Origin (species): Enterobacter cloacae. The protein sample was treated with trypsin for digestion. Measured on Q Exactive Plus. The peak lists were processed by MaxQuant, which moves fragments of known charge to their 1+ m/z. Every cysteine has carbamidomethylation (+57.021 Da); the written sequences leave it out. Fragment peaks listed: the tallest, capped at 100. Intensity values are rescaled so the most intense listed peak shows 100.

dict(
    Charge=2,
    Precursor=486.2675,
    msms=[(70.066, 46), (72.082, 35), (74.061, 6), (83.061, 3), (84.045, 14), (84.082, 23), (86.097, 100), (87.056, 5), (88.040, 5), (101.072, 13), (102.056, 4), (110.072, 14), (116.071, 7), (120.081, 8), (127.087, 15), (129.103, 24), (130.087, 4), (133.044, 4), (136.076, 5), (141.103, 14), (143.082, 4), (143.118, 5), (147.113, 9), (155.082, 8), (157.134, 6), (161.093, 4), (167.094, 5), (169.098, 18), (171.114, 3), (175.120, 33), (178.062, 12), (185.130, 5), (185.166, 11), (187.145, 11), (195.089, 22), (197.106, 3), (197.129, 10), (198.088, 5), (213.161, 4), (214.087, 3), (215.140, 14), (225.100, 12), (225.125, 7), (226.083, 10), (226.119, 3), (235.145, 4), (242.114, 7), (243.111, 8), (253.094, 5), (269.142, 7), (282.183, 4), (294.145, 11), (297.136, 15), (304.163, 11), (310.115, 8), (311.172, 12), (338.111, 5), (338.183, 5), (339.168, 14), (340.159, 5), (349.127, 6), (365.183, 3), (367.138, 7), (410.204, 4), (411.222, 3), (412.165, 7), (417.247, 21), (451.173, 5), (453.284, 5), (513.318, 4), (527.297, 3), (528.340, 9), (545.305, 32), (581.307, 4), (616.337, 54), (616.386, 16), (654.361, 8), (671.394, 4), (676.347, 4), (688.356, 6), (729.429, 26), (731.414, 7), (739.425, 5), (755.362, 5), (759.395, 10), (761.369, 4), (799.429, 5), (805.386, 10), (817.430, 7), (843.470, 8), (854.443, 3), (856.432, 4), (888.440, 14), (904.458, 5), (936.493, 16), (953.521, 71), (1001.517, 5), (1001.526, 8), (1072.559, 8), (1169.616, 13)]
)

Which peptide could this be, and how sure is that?
QNLAQIER
Estimated confidence: 99%

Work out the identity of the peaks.
- 84.045: imm E-H2O
- 86.097: imm L/I
- 87.056: imm N
- 101.072: a1
- 102.056: imm E
- 175.120: y1
- 225.100: b2-H2O
- 226.083: b2-NH3
- 243.111: b2
- 304.163: y2
- 338.183: b3-H2O
- 339.168: b3-NH3
- 410.204: b4-NH3
- 417.247: y3
- 527.297: y4-H2O
- 545.305: y4
- 616.337: y5
- 729.429: y6
- 843.470: y7

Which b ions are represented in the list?
b2.

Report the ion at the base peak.
The peak at m/z 86.097 is assigned to imm L/I, which represents the immonium ion of leucine or isoleucine.

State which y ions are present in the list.
y1, y2, y3, y4, y5, y6 and y7.